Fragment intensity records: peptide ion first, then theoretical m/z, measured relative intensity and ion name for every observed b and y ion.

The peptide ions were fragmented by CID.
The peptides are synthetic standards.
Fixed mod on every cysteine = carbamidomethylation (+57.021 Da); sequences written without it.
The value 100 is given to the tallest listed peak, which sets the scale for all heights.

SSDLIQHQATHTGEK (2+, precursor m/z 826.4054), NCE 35
290.098	7	b3
333.177	2	y3
372.188	2	y7++
403.182	15	b4
434.225	27	y4
516.266	21	b5
541.267	9	b10++
571.283	34	y5
625.318	15	y11++
644.325	12	b6
672.331	25	y6
681.860	40	y12++
688.831	5	b13++
739.373	28	y13++
743.368	36	y7
753.353	100	b14++
781.384	59	b7
871.427	16	y8
909.442	16	b8
980.480	25	b9
1008.486	44	y9
1081.527	6	b10
1136.544	38	y10
1218.586	25	b11
1249.628	21	y11
1319.634	7	b12
1362.712	4	y12
1477.739	2	y13

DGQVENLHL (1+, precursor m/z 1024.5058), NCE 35
301.114	1	b3
382.245	2	y3
400.183	1	b4
496.288	5	y4
529.225	1	b5
625.330	4	y5
643.268	2	b6
724.399	3	y6
756.352	17	b7
852.457	1	y7
893.411	100	b8
909.479	31	y8

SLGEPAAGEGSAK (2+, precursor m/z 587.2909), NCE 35
201.123	9	b2
218.150	1	y2
258.145	5	b3
305.182	1	y3
310.156	1	y7++
345.674	1	y8++
362.203	2	y4
387.187	28	b4
394.201	12	y9++
458.722	1	y10++
484.240	1	b5
487.233	6	y11++
491.246	1	y5
543.775	1	y12++
548.267	7	y6
555.277	3	b6
619.305	4	y7
626.314	4	b7
683.336	1	b8
690.342	3	y8
787.394	100	y9
812.378	2	b9
869.400	1	b10
916.437	2	y10
956.432	1	b11
973.458	25	y11
1027.469	2	b12

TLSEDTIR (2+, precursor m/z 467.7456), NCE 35
175.119	2	y1
215.139	25	b2
252.642	1	y4++
288.203	1	y2
302.171	2	b3
317.164	1	y5++
360.680	3	y6++
389.251	2	y3
417.222	2	y7++
431.214	2	b4
504.278	5	y4
546.241	1	b5
633.320	5	y5
647.288	1	b6
720.352	100	y6
760.372	1	b7
833.436	1	y7

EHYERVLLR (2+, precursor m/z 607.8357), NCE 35
175.119	3	y1
267.109	4	b2
280.111	1	b4++
288.203	2	y2
328.732	3	y5++
358.162	1	b5++
393.253	1	y6++
401.287	3	y3
407.696	1	b6++
430.172	3	b3
464.238	1	b7++
474.785	2	y7++
500.355	7	y4
520.780	2	b8++
543.314	100	y8++
559.215	5	b4
656.457	8	y5
715.316	2	b5
785.499	1	y6
814.384	1	b6
927.468	3	b7
948.562	1	y7
1040.552	16	b8
1085.621	1	y8

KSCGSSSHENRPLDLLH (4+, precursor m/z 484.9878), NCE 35
156.077	18	y1
188.586	1	b3++
216.134	1	b2
217.097	1	b4++
249.140	1	y4++
260.613	1	b5++
269.161	4	y2
277.785	34	b8+++
288.508	1	y7+++
304.129	1	b6++
320.799	1	b9+++
354.208	3	y6++
358.814	1	b10+++
376.165	4	b3
382.245	4	y3
410.848	6	b11+++
415.223	18	y10+++
416.174	6	b8++
432.259	3	y7++
433.186	1	b4
443.198	2	b12+++
444.234	4	y11+++
473.244	28	y12+++
489.280	6	y8++
497.272	2	y4
502.255	1	y13+++
519.235	23	b14+++
520.218	3	b5
521.262	7	y14+++
553.801	94	y9++
556.930	27	b15+++
574.606	24	y15+++
594.625	12	b16+++
603.616	100	y16+++
607.250	15	b6
610.356	1	y5
615.768	2	b11++
622.331	12	y10++
664.294	1	b12++
665.847	6	y11++
694.282	4	b7
707.409	3	y6
709.363	6	y12++
720.836	1	b13++
752.879	6	y13++
778.350	7	b14++
781.390	25	y14++
831.341	1	b8
834.892	27	b15++
861.405	1	y15++
863.510	1	y7
891.434	1	b16++
904.921	1	y16++
960.384	1	b9
977.553	1	y8
1074.427	1	b10
1106.595	1	y9
1230.528	1	b11
1243.654	1	y10

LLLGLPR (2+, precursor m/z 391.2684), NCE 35
175.119	1	y1
227.175	51	b2
272.172	4	y2
278.184	7	y5++
334.726	1	y6++
340.259	13	b3
385.256	3	y3
397.281	1	b4
442.277	31	y4
510.365	3	b5
555.361	100	y5
607.418	1	b6
668.445	2	y6

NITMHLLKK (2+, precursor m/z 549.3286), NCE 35
228.134	18	b2
251.192	5	y4++
275.208	6	y2
299.144	2	b5++
319.721	3	y5++
329.182	6	b3
385.241	7	y6++
388.292	7	y3
412.228	1	b7++
435.765	42	y7++
460.222	4	b4
476.276	9	b8++
492.307	21	y8++
501.376	17	y4
597.281	9	b5
638.435	24	y5
710.365	10	b6
769.475	23	y6
823.449	26	b7
870.523	100	y7
951.544	23	b8
983.607	3	y8

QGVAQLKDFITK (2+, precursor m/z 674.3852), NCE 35
248.160	29	y2
285.156	11	b3
356.193	7	b4
361.245	8	y3
363.219	1	b7++
376.221	1	y6++
420.732	1	b8++
432.763	1	y7++
484.251	3	b5
494.267	2	b9++
508.313	100	y4
550.809	1	b10++
581.845	14	y10++
597.336	6	b6
601.332	23	b11++
623.340	37	y5
725.430	5	b7
751.435	46	y6
840.457	21	b8
864.519	49	y7
987.526	5	b9
992.578	18	y8
1063.615	34	y9
1100.610	19	b10
1162.683	4	y10
1201.658	10	b11
1219.704	2	y11

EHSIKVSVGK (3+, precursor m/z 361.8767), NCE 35
134.058	1	b2++
147.113	10	y1
152.105	1	y3++
195.621	2	y4++
204.134	12	y2
234.116	1	b4++
245.155	29	y5++
267.109	10	b2
298.164	1	b5++
303.203	15	y3
309.203	18	y6++
347.698	4	b6++
365.745	12	y7++
390.235	64	y4
391.214	12	b7++
409.261	100	y8++
440.748	4	b8++
467.225	4	b4
469.259	31	b9++
477.790	13	y9++
489.303	33	y5
595.320	4	b5
617.398	6	y6
694.388	1	b6
730.482	1	y7
781.420	1	b7
817.514	1	y8
937.510	1	b9

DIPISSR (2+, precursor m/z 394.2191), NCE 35
175.119	1	y1
229.118	21	b2
262.151	1	y2
280.164	100	y5++
326.171	1	b3
349.183	1	y3
439.255	1	b4
462.267	1	y4
526.287	1	b5
559.320	46	y5
613.319	1	b6
672.404	1	y6

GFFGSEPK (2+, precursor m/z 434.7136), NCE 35
147.113	1	y1
205.097	26	b2
244.166	6	y2
259.134	1	y5++
332.669	27	y6++
352.166	18	b3
373.208	2	y3
406.203	2	y7++
409.187	4	b4
460.240	7	y4
496.219	2	b5
517.262	46	y5
625.262	4	b6
664.330	100	y6
722.314	1	b7